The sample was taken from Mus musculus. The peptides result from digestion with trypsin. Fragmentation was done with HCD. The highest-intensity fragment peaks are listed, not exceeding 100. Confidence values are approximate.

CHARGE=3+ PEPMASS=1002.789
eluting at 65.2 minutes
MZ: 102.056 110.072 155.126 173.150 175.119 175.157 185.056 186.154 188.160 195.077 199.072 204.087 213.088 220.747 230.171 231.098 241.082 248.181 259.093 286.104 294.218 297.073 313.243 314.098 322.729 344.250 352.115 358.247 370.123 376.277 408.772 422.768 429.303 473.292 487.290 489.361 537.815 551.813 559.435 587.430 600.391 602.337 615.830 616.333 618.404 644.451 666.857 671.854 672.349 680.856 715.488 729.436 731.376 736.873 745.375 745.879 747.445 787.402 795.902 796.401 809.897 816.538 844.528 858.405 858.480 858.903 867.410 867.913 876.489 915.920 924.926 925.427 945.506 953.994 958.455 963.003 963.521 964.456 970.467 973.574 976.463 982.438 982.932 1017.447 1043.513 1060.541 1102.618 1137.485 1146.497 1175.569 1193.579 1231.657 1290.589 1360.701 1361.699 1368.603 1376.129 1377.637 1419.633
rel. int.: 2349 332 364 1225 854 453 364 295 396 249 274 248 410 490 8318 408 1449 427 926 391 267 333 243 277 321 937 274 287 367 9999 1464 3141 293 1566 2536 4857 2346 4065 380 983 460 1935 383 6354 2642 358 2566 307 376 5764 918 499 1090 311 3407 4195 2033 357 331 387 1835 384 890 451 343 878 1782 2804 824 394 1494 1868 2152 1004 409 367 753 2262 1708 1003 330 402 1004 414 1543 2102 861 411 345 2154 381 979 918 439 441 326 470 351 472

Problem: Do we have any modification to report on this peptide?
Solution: Yes: a TMT 6/10/11-plex tag on the N-terminus, a TMT 6/10/11-plex tag on K1, phosphorylation on S14 and a TMT 6/10/11-plex tag on K19.

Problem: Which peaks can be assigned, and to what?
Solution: {"y1": 376.277, "y2": 489.361, "y3": 618.404, "y4": 747.445, "y5": 876.489, "b1": 587.430, "b1++": 294.218, "b2": 644.451, "b2++": 322.729, "b3": 715.488, "b3++": 358.247, "b4": 844.528, "b4++": 422.768, "b5": 973.574, "b5++": 487.290, "b6": 1102.618, "b6++": 551.813, "b7": 1231.657, "b7++": 616.333, "b8": 1360.701, "b8++": 680.856, "b9++": 745.375, "b10++": 809.897, "b11++": 867.410, "b12++": 924.926, "b13++": 982.438, "y3-H2O": 600.391, "y4-H2O": 729.436, "y5-H2O": 858.480, "y6-H3PO4": 945.506, "y7-H3PO4": 1060.541, "y8-H3PO4": 1175.569, "y9-H3PO4": 1290.589, "y10-H3PO4": 1419.633, "b8-H2O++": 671.854, "b11-H2O++": 858.405, "b11-NH3++": 858.903, "b12-H2O++": 915.920, "a1": 559.435, "a4": 816.538, "int. EE-CO": 231.098, "int. EE-H2O": 241.082, "int. EE": 259.093, "immonium E": 102.056, "intact tag": 230.171, "b8-H2O++ isotope": 672.349, "b9++ isotope": 745.879, "b11++ isotope": 867.913, "b12++ isotope": 925.427, "b8 isotope": 1361.699}

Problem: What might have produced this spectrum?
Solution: [TMT6plex]-K[TMT6plex]GAEEEEEEEDDDS[Phospho]EEEIK[TMT6plex] (confident, 99%)

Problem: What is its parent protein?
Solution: Dematin (Dmtn, Q9WV69), residues 213 to 231.

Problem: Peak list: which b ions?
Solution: b1, b2, b3, b4, b5, b6, b7, b8, b9, b10, b11, b12 and b13.

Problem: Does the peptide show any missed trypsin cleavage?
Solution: Cleavage did not occur after K1; the total is 1.